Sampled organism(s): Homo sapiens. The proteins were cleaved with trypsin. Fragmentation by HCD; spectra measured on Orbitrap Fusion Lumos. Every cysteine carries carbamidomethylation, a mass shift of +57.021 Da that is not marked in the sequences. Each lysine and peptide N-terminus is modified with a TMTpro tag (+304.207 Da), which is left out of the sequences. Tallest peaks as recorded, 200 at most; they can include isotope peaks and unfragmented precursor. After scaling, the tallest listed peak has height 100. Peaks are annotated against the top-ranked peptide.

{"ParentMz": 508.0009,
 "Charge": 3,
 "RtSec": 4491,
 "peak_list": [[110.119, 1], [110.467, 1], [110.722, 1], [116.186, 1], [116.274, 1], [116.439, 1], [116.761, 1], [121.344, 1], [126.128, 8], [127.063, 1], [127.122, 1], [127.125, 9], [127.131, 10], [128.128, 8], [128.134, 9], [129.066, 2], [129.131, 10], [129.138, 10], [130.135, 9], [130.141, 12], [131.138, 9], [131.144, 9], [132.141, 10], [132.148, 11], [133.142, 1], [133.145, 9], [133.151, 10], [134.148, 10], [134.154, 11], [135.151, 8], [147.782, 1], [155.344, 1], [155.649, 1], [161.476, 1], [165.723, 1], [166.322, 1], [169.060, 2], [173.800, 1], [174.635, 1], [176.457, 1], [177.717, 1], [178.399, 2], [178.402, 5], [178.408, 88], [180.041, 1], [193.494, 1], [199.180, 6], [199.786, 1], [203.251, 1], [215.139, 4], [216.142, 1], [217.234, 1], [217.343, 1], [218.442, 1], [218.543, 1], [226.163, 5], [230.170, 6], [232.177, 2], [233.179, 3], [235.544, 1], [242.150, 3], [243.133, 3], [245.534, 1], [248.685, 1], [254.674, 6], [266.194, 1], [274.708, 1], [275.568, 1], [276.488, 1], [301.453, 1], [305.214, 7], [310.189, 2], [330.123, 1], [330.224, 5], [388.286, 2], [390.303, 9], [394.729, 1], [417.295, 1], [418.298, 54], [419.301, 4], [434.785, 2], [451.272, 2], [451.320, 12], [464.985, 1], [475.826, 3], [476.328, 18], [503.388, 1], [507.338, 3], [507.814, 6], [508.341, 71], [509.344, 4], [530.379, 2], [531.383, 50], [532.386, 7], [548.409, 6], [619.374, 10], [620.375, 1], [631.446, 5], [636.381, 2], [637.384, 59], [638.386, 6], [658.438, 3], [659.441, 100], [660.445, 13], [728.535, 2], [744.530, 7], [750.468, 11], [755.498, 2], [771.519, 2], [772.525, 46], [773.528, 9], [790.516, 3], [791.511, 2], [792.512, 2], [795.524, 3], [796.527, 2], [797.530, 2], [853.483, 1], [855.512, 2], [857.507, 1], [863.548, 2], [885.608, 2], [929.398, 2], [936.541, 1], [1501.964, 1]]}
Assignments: 451.32 is y(1) +K | 226.16 is y(1)²⁺ | 254.67 is y(2)²⁺ +G | 637.38 is y(3) +E | 750.47 is y(4) +I | 863.55 is y(5) +L | 418.30 is b(1) +I | 531.38 is b(2) +I | 659.44 is b(3) +Q | 772.53 is b(4) +L | 885.61 is b(5) +I | 619.37 is y(3)-H2O | 310.19 is y(3)-H2O²⁺ | 755.50 is b(4)-NH3 | 390.30 is a(1) | 503.39 is a(2) | 631.45 is a(3) | 744.53 is a(4) | 215.14 is int IE-CO | 242.15 is int IQ | 243.13 is int IE | 305.21 is intact tag | 126.13 is reporter | 127.12 is reporter | 127.13 is reporter | 127.13 is reporter | 128.13 is reporter | 128.13 is reporter | 129.13 is reporter | 129.14 is reporter | 130.14 is reporter | 130.14 is reporter | 131.14 is reporter | 131.14 is reporter | 132.14 is reporter | 132.15 is reporter | 133.14 is reporter | 133.15 is reporter | 133.15 is reporter | 134.15 is reporter | 134.15 is reporter | 135.15 is reporter | 216.14 is int IE-CO M+1 | 419.30 is b(1) M+1 | 532.39 is b(2) M+1 | 620.38 is y(3)-H2O M+1 | 638.39 is y(3) M+1 | 660.45 is b(3) M+1 | 773.53 is b(4) M+1
Top candidate: IIQLIEGK
Probability correct: 0.99
PTMs: only the fixed ones; Calculated monoisotopic mass: 1520.9787 Da; Mass error: +1.4 ppm; Backbone bonds with an ion: 7 of 7; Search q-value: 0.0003; Taxon: Homo sapiens; Precursor neutral mass: 1520.981 Da